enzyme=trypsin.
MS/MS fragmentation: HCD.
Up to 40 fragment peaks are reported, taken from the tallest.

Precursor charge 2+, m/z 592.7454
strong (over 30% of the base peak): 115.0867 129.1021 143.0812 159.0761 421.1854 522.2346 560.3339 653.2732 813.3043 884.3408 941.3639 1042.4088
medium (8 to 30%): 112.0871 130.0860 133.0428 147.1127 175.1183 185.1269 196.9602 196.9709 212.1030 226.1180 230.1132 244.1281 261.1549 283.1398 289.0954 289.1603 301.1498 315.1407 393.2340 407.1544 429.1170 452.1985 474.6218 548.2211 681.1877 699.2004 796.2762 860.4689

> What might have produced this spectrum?
AATGAC(cam)MTC(cam)NK [confident]

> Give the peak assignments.
a2 = 115.0867, y1-H2O = 129.1021, y1-NH3 = 130.0860, immonium C(cam) = 133.0428, b2 = 143.0812, y1 = 147.1127, int TG = 159.0761, int ATG-H2O = 212.1030, b3-H2O = 226.1180, int ATG = 230.1132, b3 = 244.1281, y2 = 261.1549, b4-H2O = 283.1398, int GAC(cam) = 289.0954, b4 = 301.1498, y6++ = 407.1544, y3 = 421.1854, y4 = 522.2346, y10-H2O++ = 548.2211, y5 = 653.2732, y6-NH3 = 796.2762, y6 = 813.3043, y7 = 884.3408, y8 = 941.3639, y9 = 1042.4088

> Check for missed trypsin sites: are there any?
None.